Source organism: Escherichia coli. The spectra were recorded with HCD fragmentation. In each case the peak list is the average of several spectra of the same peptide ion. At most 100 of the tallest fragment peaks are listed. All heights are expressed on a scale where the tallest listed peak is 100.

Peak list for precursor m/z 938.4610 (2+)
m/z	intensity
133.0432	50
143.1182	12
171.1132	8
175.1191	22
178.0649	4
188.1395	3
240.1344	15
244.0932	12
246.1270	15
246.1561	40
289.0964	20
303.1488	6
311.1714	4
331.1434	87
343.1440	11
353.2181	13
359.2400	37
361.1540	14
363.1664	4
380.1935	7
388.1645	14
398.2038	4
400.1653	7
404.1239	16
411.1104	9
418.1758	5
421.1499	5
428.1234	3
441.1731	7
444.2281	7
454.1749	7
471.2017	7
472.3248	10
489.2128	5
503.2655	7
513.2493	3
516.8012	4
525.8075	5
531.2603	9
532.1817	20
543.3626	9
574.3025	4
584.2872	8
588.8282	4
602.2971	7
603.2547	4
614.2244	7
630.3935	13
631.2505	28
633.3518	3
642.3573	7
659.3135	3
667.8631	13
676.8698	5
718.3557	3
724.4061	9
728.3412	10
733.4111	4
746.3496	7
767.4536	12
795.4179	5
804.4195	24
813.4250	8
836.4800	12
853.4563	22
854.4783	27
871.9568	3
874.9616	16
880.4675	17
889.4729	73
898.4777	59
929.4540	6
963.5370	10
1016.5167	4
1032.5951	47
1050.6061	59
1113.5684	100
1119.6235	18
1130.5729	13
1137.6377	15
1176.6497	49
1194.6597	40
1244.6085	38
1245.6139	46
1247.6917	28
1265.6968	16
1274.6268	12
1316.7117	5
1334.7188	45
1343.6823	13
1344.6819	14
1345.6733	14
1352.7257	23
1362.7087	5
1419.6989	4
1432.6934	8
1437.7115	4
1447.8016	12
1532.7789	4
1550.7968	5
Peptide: GIC(cam)LSAGSPVS(ph)HSALIAR, probability 0.80; else GIC(cam)LSAGS(ph)PVSHSALIAR, probability 0.20
From protein: PEP-dependent dihydroxyacetone kinase, phosphoryl donor subunit DhaM (dhaM, P37349)
Protein positions: 419-436
Species: Escherichia coli
Assignments (first sequence):
m/z 133.0432: immonium C(cam)
m/z 143.1182: a2+
m/z 171.1132: b2+
m/z 175.1191: y1+
m/z 246.1561: y2+
m/z 303.1488: a3+
m/z 331.1434: b3+
m/z 343.1440: internal C(cam)LS-H2O
m/z 359.2400: y3+
m/z 361.1540: internal C(cam)LS
m/z 444.2281: b4+
m/z 472.3248: y4+
m/z 503.2655: a5+
m/z 513.2493: b5-H2O+
m/z 516.8012: y10-H3PO4++
m/z 531.2603: b5+
m/z 543.3626: y5+
m/z 574.3025: a6+
m/z 584.2872: b6-H2O+
m/z 588.8282: y12-H3PO4++
m/z 602.2971: b6+
m/z 630.3935: y6+
m/z 659.3135: b7+
m/z 667.8631: y14-H3PO4++
m/z 718.3557: a8+
m/z 724.4061: y15-H3PO4++
m/z 728.3412: b8-H2O+
m/z 746.3496: b8+
m/z 767.4536: y7+
m/z 804.4195: y16-H3PO4++
m/z 836.4800: y8-H3PO4+
m/z 889.4729: prec-H3PO4++
m/z 929.4540: prec-H2O++
m/z 1032.5951: y10-H3PO4+
m/z 1119.6235: y11-H3PO4+
m/z 1130.5729: y10+
m/z 1176.6497: y12-H3PO4+
m/z 1247.6917: y13-H3PO4+
m/z 1274.6268: y12+
m/z 1334.7188: y14-H3PO4+
m/z 1345.6733: y13+
m/z 1419.6989: b15-H3PO4+
m/z 1432.6934: y14+
m/z 1447.8016: y15-H3PO4+
m/z 1532.7789: b16-H3PO4+